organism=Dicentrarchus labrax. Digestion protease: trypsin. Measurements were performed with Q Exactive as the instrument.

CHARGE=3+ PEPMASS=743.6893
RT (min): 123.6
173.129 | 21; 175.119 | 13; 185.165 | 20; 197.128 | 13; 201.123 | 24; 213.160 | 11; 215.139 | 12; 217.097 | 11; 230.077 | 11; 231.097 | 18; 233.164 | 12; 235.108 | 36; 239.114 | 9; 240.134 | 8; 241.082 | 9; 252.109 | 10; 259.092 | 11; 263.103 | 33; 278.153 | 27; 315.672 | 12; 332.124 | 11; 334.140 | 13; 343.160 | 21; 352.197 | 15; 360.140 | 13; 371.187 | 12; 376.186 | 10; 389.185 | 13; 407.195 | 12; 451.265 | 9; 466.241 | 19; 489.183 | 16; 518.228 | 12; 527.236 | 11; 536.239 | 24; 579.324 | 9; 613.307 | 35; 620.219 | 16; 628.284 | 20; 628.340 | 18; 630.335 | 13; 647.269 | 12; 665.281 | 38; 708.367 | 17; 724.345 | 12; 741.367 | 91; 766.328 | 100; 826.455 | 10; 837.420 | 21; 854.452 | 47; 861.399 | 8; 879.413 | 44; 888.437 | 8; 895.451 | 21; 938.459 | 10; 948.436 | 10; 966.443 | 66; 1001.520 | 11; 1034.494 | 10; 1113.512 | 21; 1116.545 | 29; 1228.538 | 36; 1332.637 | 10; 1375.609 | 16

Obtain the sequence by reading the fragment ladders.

A precursor at m/z 743.6893 with charge 3+ means a neutral mass of 2228.046 Da.

Reading the y ions from the C-terminus, with water plus a proton (19.018) as the start:
y2 278.153: +259.135 = maybe K + M; order not shown
y3 407.195: +129.042 = E
y4 536.239: +129.044 = E
y5 665.281: +129.042 = E
y6 766.328: +101.047 = T
y7 879.413: +113.085 = L/I
y8 966.443: +87.030 = S
y9 1113.512: +147.069 = F
y10 1228.538: +115.026 = D
y11 1375.609: +147.071 = F
Spacing between the final y ion and MH+: 853.44 = an open gap

b series, read from the N-terminus, beginning at a proton (1.007):
b2 215.139: +214.132 = maybe L/I + T; order not shown
b3 352.197: +137.058 = H
b4 466.241: +114.044 = N
b5 613.307: +147.066 = F
b6 741.367: +128.060 = Q
b7 854.452: +113.085 = L/I
b8 1001.520: +147.068 = F
b9 1116.545: +115.025 = D

Sequence with mass gaps: <214.132>HNFQLFDFSLTEEE<259.135>. I and L are not distinguished.

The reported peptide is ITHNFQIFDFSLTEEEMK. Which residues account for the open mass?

IT weighs 214.132, for the gap of 214.132.
MK weighs 259.135, for the gap of 259.135.
Calculated mass 2228.046 Da; observed 2228.046 Da.

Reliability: almost certain
Ion assignments: y2 = 278.15; y3 = 407.20; y4 = 536.24; y5 = 665.28; y6 = 766.33; y7 = 879.41; y8 = 966.44; y9 = 1113.51; y10 = 1228.54; y11 = 1375.61; b2 = 215.14; b3 = 352.20; b4 = 466.24; b5 = 613.31; b6 = 741.37; b6 2+ = 371.19; b7 = 854.45; b8 = 1001.52; b9 = 1116.55; y3-H2O = 389.19; y4-H2O = 518.23; y5-H2O = 647.27; y7-H2O = 861.40; y8-H2O = 948.44; b2-H2O = 197.13; b6-NH3 = 724.35; b7-NH3 = 837.42; b11-H2O = 1332.64; a7 = 826.46; internal-SL-CO = 173.13; internal-SL = 201.12; internal-FS-H2O = 217.10; internal-TE = 231.10; internal-FS = 235.11; internal-TH = 239.11; internal-EE-H2O = 241.08; internal-HN = 252.11; internal-EE = 259.09; internal-FD = 263.10; internal-TEE = 360.14; internal-IFD = 376.19; internal-TEEE = 489.18; internal-HNFQ = 527.24
Probably co-isolated: VIVEKPFGHDLQSSEELSTHLSSLFTEEQIYR, 5+, precursor 744.58. Ions: y1 = 175.12; b2 = 213.16; y3 = 451.27; y4 = 579.32; y5 = 708.37; y7 = 938.46